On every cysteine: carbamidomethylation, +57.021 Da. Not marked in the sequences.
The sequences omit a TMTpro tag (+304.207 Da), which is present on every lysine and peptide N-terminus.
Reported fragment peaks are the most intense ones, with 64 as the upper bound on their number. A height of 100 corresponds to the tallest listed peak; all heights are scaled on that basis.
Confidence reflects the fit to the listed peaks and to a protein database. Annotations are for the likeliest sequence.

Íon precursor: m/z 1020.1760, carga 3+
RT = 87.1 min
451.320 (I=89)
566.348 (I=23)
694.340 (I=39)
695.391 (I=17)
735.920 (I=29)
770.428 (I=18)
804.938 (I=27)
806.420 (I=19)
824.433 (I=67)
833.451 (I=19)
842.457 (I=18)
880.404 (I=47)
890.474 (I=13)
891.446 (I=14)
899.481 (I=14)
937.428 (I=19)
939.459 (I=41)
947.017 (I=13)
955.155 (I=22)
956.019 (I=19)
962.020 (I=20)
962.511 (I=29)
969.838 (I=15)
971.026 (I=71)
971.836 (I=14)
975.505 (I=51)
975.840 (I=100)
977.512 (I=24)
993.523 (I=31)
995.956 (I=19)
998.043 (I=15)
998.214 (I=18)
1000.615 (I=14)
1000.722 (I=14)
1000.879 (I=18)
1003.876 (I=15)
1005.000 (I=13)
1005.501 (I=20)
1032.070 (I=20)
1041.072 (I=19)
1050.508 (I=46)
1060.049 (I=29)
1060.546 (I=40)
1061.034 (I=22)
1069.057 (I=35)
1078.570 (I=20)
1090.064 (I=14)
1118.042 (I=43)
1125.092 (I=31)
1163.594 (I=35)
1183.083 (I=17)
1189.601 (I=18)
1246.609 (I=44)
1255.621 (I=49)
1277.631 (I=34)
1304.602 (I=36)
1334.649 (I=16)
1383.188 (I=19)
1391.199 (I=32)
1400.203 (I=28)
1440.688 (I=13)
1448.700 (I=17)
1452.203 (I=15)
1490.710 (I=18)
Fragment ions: 451.320 [y1], 566.348 [y2], 694.340 [b3], 695.391 [y3], 735.920 [y7²⁺], 770.428 [y8-H3PO4²⁺], 806.420 [y4-H2O], 824.433 [y4], 842.457 [y10-H3PO4²⁺], 880.404 [b5], 891.446 [y10²⁺], 899.481 [y11-H3PO4²⁺], 937.428 [b6], 939.459 [y5], 956.019 [y12-H3PO4²⁺], 962.020 [b13-H3PO4²⁺], 1005.000 [y12²⁺], 1005.501 [y12²⁺+i], 1041.072 [y14-H3PO4²⁺], 1050.508 [b7], 1060.546 [b14²⁺], 1069.057 [b15-H3PO4²⁺], 1090.064 [y14²⁺], 1118.042 [b15²⁺], 1163.594 [b8], 1183.083 [y16²⁺], 1255.621 [b18-H3PO4²⁺], 1277.631 [b9], 1304.602 [b18²⁺], 1334.649 [b10], 1490.710 [b12-H3PO4]
Assignment: EMEGEGILNGSS[Phospho]KVDEEDK
Conf.: 0.95
Other contenders: none in contention
Formula: C107[13C]21H212N25[15N]6O49PS
Calculated mass: 3057.5035 Da
Intensity explained: 52%
Bonds covered: 13 of 18
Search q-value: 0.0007
Protein: Diacylglycerol kinase (PF3D7_1471400, Q8IKC5)
Residues: 97-115
Species: Plasmodium falciparum
Observed mass: 3057.506 Da
Stretches of unproven order: E1-E3, G4-E5, S11-S12, K13-V14

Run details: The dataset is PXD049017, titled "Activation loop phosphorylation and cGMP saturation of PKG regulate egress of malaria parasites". The origin of the sample is Plasmodium falciparum 3D7. Recorded for this sample: strain: 3D7; material: schizonts; treatment: compound 2 for 2 h then washout for 15 min; extract: phosphopeptides (SMOAC TiO2 and Fe-NTA), high pH reversed-phase fraction; tmt mix: PKG-GFP control, pkg T695A and pkg T695E lines (rapamycin treated), 3 biological x 2 technical replicates; fraction: 4. Proteins were cut into peptides with trypsin. The instrument was Orbitrap Eclipse, and the fragmentation method was CID.